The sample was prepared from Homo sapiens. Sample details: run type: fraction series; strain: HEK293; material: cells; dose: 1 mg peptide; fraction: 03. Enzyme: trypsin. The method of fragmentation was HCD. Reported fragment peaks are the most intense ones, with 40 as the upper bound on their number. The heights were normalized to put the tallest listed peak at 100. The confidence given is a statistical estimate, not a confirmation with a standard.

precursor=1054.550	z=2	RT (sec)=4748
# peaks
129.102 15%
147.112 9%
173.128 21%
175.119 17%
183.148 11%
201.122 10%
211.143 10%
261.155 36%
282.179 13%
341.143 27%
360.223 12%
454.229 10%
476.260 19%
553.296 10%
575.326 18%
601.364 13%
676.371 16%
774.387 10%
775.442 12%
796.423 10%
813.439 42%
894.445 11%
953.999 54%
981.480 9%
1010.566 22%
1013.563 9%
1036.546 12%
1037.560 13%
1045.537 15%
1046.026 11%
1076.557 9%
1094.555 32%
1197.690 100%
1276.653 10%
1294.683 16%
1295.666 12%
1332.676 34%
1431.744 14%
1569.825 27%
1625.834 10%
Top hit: TVPLAGHVGFDSLPDQLVNK as its M+1 isotope (0.90)
Modifications: none
Chemical formula: C95H151N25O29
Precursor neutral mass: 2107.085 Da (M+1 peak)
Stretches of unproven order: T1-V2, P3-A5, G6-H7, G9-D11, S12-L13, P14-D15, Q16-L17
Ions assigned:
  129.102 y1-H2O
  147.112 y1
  173.128 a2
  183.148 internal-PL-CO
  201.122 b2
  211.143 internal-PL
  261.155 y2
  282.179 internal-PLA
  341.143 internal-PDQ
  360.223 y3
  454.229 internal-LPDQ
  476.260 internal-PLAGH
  553.296 internal-PDQLV
  575.326 internal-PLAGHV
  601.364 y5
  676.371 b7
  775.442 b8
  796.423 y7-NH3
  813.439 y7
  953.999 y18++
  1013.563 y9
  1045.537 prec-NH3++
  1076.557 b11-H2O
  1094.555 b11
  1276.653 b13-H2O
  1294.683 b13
  1332.676 y12
  1431.744 y13
  1625.834 y15